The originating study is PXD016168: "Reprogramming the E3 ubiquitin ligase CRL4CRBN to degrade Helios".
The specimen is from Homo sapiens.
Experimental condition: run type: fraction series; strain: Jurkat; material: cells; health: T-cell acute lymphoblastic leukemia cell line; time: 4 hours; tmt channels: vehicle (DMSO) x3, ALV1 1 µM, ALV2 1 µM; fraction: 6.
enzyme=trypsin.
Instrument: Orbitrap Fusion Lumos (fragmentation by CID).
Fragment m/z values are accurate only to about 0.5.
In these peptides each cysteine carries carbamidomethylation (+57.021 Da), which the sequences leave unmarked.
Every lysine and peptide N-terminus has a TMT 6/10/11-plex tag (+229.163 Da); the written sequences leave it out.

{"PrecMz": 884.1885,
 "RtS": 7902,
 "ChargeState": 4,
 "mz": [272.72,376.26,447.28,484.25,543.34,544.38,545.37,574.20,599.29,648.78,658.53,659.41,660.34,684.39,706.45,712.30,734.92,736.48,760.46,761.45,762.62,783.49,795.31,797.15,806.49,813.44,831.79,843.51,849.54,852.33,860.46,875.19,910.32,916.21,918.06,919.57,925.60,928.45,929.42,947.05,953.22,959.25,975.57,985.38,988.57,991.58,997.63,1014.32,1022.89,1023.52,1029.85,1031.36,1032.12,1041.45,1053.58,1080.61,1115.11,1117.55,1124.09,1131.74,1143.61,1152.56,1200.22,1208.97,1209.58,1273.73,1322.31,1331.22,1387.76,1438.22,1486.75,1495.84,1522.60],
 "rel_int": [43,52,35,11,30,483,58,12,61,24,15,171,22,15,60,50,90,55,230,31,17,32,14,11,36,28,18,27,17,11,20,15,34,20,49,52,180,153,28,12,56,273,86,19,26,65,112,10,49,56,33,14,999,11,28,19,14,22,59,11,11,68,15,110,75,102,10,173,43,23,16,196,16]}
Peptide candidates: {"ELASVNGHSGDDGPPGDDLPSGIEDITDPAK": "99%"}
Monoisotopic mass: 3532.7211 Da; Mass error: +1.1 ppm; Intensity explained: 66%; Cleavages seen: 20 of 30; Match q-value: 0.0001; From protein: Pre-mRNA-processing factor 39 (PRPF39, Q86UA1); Observed mass: 3532.725 Da; Order taken from the database: E1-A3, S4-N6, G7-D11, P15-G16, P20-S21
Labelled peaks: [(376.26, "y1"), (447.28, "y2"), (544.38, "y3"), (659.41, "y4"), (760.46, "y5"), (988.57, "y7"), (1117.55, "y8"), (736.48, "y12 2+"), (543.34, "b3"), (843.51, "b6"), (648.78, "b11 2+"), (706.45, "b12 2+"), (734.92, "b13 2+"), (783.49, "b14 2+"), (860.46, "b16 2+"), (918.06, "b17 2+"), (975.57, "b18 2+"), (1032.12, "b19 2+"), (1124.09, "b21 2+"), (1152.56, "b22 2+"), (1208.97, "b23 2+"), (1273.73, "b24 2+"), (1331.22, "b25 2+"), (1387.76, "b26 2+"), (1438.22, "b27 2+"), (1495.84, "b28 2+"), (545.37, "y3 isotope"), (660.34, "y4 isotope"), (761.45, "y5 isotope")]